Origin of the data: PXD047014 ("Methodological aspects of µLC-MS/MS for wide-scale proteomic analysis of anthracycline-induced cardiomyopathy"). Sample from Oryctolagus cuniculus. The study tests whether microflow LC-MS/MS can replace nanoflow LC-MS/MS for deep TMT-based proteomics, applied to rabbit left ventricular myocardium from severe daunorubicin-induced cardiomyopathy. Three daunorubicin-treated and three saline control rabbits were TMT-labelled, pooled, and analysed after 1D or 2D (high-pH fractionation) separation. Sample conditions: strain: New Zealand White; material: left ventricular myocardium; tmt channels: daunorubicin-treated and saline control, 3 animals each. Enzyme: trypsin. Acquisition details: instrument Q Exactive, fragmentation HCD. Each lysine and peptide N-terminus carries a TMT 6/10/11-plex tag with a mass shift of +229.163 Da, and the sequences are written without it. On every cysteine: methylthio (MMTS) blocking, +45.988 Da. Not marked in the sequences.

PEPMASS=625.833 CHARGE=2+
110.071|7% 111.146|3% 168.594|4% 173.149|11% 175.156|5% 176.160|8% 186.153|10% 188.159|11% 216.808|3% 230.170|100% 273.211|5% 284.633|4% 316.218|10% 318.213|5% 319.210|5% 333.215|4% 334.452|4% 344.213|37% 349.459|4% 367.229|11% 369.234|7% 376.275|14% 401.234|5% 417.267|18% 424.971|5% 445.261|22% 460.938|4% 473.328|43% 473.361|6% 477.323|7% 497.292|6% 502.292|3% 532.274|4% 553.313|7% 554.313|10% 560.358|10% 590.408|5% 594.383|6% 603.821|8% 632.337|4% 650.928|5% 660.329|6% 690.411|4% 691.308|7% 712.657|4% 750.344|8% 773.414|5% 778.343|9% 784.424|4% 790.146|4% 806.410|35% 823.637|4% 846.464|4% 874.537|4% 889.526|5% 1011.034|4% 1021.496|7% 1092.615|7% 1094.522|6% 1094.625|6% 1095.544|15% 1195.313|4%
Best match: NTPCSPK [90%]
Calculated monoisotopic mass: 1249.6565 Da | Matched intensity: 52% | Bond coverage: 5 of 6
Assignments:
110.071|7%[unassigned] 111.146|3%[unassigned] 168.594|4%[unassigned] 173.149|11%[unassigned] 175.156|5%[unassigned] 176.160|8%[unassigned] 186.153|10%[unassigned] 188.159|11%[unassigned] 216.808|3%[unassigned] 230.170|100%[whole tag] 273.211|5%[unassigned] 284.633|4%[unassigned] 316.218|10%[a(1)] 318.213|5%[unassigned] 319.210|5%[unassigned] 333.215|4%[unassigned] 334.452|4%[unassigned] 344.213|37%[b(1)] 349.459|4%[unassigned] 367.229|11%[unassigned] 369.234|7%[unassigned] 376.275|14%[y(1)] 401.234|5%[unassigned] 417.267|18%[a(2)] 424.971|5%[unassigned] 445.261|22%[b(2)] 460.938|4%[unassigned] 473.328|43%[y(2)] 473.361|6%[unassigned] 477.323|7%[unassigned] 497.292|6%[unassigned] 502.292|3%[unassigned] 532.274|4%[unassigned] 553.313|7%[unassigned] 554.313|10%[unassigned] 560.358|10%[y(3)] 590.408|5%[unassigned] 594.383|6%[unassigned] 603.821|8%[unassigned] 632.337|4%[unassigned] 650.928|5%[unassigned] 660.329|6%[unassigned] 690.411|4%[unassigned] 691.308|7%[b(4)] 712.657|4%[unassigned] 750.344|8%[a(5)] 773.414|5%[unassigned] 778.343|9%[b(5)] 784.424|4%[unassigned] 790.146|4%[unassigned] 806.410|35%[y(5)] 823.637|4%[unassigned] 846.464|4%[unassigned] 874.537|4%[unassigned] 889.526|5%[unassigned] 1011.034|4%[unassigned] 1021.496|7%[unassigned] 1092.615|7%[unassigned] 1094.522|6%[unassigned] 1094.625|6%[unassigned] 1095.544|15%[unassigned] 1195.313|4%[unassigned]